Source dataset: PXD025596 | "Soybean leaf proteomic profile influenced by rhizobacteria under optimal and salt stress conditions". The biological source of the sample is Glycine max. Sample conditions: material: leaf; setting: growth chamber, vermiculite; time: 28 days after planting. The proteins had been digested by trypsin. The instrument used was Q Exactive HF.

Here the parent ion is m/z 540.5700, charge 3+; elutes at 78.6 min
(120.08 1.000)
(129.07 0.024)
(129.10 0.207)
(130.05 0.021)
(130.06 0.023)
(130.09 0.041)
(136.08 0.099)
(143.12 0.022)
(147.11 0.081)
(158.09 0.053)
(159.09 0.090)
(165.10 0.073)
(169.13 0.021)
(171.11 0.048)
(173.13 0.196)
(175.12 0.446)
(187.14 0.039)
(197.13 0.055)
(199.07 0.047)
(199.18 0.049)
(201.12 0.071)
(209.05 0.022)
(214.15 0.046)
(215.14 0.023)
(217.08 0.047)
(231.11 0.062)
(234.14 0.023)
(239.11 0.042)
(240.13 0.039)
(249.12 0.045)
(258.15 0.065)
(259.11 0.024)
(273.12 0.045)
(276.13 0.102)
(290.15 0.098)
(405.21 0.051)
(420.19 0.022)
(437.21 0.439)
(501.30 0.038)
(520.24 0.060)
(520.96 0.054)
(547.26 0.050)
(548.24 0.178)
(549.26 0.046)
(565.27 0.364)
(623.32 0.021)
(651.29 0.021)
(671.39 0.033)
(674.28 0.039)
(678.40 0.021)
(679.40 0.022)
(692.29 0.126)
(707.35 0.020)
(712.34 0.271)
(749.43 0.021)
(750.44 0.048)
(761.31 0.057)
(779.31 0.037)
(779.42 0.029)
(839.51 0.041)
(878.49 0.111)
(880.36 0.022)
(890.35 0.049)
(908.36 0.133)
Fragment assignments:
175.12 → y1
290.15 → y2
437.21 → y3
565.27 → y4
712.34 → y5
405.21 → b3
520.24 → b4
692.29 → b6
908.36 → b8
158.09 → y1-NH3
273.12 → y2-NH3
420.19 → y3-NH3
547.26 → y4-H2O
548.24 → y4-NH3
674.28 → b6-H2O
761.31 → b7-H2O
890.35 → b8-H2O
199.07 → SE-H2O internal
217.08 → SE internal
276.13 → FQ internal
120.08 → immonium F
Likeliest peptide: KFEDGDSEFQFDR
Est. probability: 98%
PTMs: none; Precursor mass error: -1.1 ppm; Bond coverage: 8 of 12; From protein: Phytocyanin domain-containing protein (GLYMA_13G275800, A0A368UHF1); Residues: 86-98; Organism: Glycine max